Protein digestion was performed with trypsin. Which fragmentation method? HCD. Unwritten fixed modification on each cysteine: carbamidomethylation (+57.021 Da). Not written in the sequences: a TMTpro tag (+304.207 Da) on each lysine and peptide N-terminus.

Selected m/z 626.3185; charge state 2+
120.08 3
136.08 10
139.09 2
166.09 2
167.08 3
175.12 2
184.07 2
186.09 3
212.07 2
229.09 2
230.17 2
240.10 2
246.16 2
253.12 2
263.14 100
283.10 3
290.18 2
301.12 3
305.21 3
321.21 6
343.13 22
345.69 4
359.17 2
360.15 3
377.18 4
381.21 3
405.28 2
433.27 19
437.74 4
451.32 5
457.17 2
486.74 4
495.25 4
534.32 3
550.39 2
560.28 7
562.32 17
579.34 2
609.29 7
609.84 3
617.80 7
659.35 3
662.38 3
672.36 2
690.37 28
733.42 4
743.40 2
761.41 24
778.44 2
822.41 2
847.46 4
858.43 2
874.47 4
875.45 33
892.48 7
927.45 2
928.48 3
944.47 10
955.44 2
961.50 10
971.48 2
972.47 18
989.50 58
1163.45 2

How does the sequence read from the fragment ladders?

With a charge of 2+, the precursor at m/z 626.3185 amounts to 1250.622 Da as a neutral molecule.

Beginning at water plus a proton (19.018), read the y ions from the C-terminus:
y1 166.09: +147.07 = F
y2 263.14: +97.05 = P
y3 377.18: +114.04 = N
Final y -> MH+: 874.45 = a gap that this step does not resolve

b series | from N-terminus | start H+ (1.007):
b1 433.27: +432.26 = Q with the terminal +304.21
b2 562.32: +129.05 = E
b3 690.37: +128.05 = Q
b4 761.41: +71.04 = A
b5 875.45: +114.04 = N
b6 989.50: +114.05 = N
Final b -> MH+ less water: 244.12 = perhaps F + P, or L/I + M (order unknown)

The matched sequence, QEQANNPF, has a theoretical mass of 1250.622 Da.

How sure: firm
Assignments: 166.09 -> y1, 263.14 -> y2, 377.18 -> y3, 433.27 -> b1, 562.32 -> b2, 690.37 -> b3, 761.41 -> b4, 875.45 -> b5, 989.50 -> b6, 359.17 -> y3-H2O, 360.15 -> y3-NH3, 672.36 -> b3-H2O, 743.40 -> b4-H2O, 858.43 -> b5-NH3, 971.48 -> b6-H2O, 972.47 -> b6-NH3, 405.28 -> a1, 534.32 -> a2, 662.38 -> a3, 733.42 -> a4, 847.46 -> a5, 961.50 -> a6, 617.80 -> parent-NH3 2+, 186.09 -> internal-AN, 229.09 -> internal-NN, 120.08 -> immonium F, 305.21 -> tag ion